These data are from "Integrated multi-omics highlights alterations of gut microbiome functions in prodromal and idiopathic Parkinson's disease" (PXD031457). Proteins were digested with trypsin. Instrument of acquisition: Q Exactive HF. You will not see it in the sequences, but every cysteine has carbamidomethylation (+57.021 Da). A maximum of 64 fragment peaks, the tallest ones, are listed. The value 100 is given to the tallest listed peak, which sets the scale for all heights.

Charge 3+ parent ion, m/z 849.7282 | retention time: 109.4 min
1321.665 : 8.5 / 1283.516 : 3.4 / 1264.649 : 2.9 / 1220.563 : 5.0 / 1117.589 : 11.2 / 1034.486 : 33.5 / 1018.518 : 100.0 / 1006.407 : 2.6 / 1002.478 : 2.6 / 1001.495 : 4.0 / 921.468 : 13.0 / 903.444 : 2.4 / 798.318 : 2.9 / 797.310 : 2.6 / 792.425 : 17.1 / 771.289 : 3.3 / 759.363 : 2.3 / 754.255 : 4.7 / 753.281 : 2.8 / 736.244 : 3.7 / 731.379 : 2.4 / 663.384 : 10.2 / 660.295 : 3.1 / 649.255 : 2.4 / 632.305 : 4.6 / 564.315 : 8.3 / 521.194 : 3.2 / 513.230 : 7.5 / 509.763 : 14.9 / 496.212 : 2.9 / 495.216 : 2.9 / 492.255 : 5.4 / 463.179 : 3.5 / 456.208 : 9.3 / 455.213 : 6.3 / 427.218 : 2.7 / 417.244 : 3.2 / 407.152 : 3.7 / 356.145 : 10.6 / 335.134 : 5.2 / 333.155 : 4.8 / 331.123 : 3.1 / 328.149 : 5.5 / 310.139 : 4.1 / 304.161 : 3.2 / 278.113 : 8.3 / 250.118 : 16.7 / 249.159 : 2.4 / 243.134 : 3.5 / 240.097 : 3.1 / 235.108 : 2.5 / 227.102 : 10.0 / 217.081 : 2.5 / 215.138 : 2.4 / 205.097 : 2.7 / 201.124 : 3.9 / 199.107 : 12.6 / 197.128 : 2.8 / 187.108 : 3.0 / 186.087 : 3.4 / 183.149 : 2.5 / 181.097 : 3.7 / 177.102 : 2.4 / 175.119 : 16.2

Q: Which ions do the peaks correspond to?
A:
ion	m/z
y1	175.12
y2	304.16
y3	417.24
y4	564.32
y5	663.38
y6	792.43
y7	921.47
y8	1018.52
y8^2	509.76
y9	1117.59
y10	1264.65
y11	1321.67
b2	278.11
b3	335.13
b5	521.19
b7	771.29
b12	1283.52
y8-NH3	1001.50
b7-H2O	753.28
a2	250.12
int. GF-CO	177.10
int. PT-H2O	181.10
int. QG	186.09
int. VP	197.13
int. PT	199.11
int. GF	205.10
int. LE-CO	215.14
int. PE	227.10
int. LE	243.13
int. PTE-H2O	310.14
int. PTE	328.15
int. GADS	331.12
int. QGF	333.16
int. PEE	356.15
int. VPEE	455.21
int. PTEQ	456.21
int. DSYP	463.18
int. PTEQG	513.23
int. PTEQGF	660.30

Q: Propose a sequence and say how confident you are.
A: NYGADSYPTEQGFVPEEVFLER [99%]

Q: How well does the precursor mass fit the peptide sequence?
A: Against the calculated m/z of 849.7273, the error is +1.0 ppm.

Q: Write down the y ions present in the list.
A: y1, y2, y3, y4, y5, y6, y7, y8, y9, y10 and y11.

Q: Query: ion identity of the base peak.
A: The signal at m/z 1018.518 is annotated y8: the last 8 residues (PEEVFLER), charge 1+.